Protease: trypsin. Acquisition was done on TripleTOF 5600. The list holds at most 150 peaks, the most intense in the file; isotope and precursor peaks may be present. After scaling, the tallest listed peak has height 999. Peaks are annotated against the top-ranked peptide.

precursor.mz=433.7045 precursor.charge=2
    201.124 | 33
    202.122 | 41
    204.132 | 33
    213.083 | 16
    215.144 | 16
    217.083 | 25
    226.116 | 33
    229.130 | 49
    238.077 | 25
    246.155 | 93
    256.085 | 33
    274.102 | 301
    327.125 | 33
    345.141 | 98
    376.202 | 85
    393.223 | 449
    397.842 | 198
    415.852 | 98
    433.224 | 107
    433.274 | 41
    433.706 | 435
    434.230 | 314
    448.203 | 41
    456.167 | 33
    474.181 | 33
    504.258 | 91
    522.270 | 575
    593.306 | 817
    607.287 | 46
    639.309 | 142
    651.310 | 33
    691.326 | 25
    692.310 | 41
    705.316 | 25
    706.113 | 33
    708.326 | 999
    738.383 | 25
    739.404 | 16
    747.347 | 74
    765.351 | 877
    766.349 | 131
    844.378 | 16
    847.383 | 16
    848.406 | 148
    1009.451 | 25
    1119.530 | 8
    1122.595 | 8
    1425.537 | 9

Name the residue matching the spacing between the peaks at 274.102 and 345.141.
Here the gap is 71.039, a match for alanine (A) with its residue mass of 71.037.

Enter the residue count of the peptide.
Length: 8 residues.

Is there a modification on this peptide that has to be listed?
The answer is no.

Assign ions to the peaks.
229.130 (y2-NH3), 246.155 (y2), 274.102 (b3), 327.125 (b4-H2O), 345.141 (b4), 376.202 (y3-NH3), 393.223 (y3), 456.167 (b5-H2O), 474.181 (b5), 504.258 (y4-H2O), 522.270 (y4), 593.306 (y5), 708.326 (y6), 747.347 (y7-H2O), 765.351 (y7), 766.349 (y7 isotope)

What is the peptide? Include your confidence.
- TGDAEFAR - secure

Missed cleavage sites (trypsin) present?
None present.